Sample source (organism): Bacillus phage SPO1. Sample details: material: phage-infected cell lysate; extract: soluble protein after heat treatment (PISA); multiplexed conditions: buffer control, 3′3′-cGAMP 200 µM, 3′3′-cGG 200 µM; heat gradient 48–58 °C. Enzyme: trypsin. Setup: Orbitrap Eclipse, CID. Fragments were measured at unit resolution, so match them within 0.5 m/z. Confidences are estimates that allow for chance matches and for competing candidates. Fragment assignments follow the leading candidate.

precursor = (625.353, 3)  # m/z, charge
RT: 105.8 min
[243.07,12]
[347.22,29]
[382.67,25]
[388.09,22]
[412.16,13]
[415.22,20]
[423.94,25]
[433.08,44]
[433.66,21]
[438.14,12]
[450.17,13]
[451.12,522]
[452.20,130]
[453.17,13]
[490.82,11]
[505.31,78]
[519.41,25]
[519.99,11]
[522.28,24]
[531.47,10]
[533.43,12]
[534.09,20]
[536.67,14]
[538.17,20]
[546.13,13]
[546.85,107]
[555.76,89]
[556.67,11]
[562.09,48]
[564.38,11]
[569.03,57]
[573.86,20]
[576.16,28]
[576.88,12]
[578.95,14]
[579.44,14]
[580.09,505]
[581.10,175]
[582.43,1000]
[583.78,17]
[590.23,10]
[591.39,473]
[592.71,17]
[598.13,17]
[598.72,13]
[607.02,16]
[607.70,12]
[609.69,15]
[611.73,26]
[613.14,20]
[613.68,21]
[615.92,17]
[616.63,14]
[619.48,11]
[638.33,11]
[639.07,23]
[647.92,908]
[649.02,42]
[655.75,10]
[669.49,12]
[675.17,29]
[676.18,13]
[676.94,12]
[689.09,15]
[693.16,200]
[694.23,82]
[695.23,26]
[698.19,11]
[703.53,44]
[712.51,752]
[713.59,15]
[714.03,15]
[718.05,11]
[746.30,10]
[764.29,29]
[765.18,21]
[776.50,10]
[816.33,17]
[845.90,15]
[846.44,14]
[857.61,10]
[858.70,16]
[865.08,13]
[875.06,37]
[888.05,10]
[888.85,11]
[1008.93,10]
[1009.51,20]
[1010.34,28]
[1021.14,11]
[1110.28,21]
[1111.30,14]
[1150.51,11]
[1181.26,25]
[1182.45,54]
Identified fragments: y3^2+ = 347.22 | y4^2+ = 382.67 | y1 = 451.12 | y1 iso1 = 452.20 | b6^2+ = 505.31 | b7-H2O^2+ = 546.85 | b7^2+ = 555.76 | y2-H2O = 562.09 | y2 = 580.09 | y2 iso1 = 581.10 | b8-H2O^2+ = 582.43 | b8^2+ = 591.39 | b9^2+ = 647.92 | y3-H2O = 675.17 | y3-H2O iso1 = 676.18 | y3 = 693.16 | y3 iso1 = 694.23 | b10^2+ = 712.51 | y4 = 764.29 | b6 = 1009.51 | b7 = 1110.28 | b7 iso1 = 1111.30 | b8 = 1181.26
First choice: [+304.2071]-QLGDQYTALEK[+304.2071] (0.99)
Molecular formula: C71[13C]14H138N16[15N]4O26; Precursor neutral mass: 1873.037 Da; Specificity: one end was not made by the enzyme; Stretches of unproven order: Q1-Y6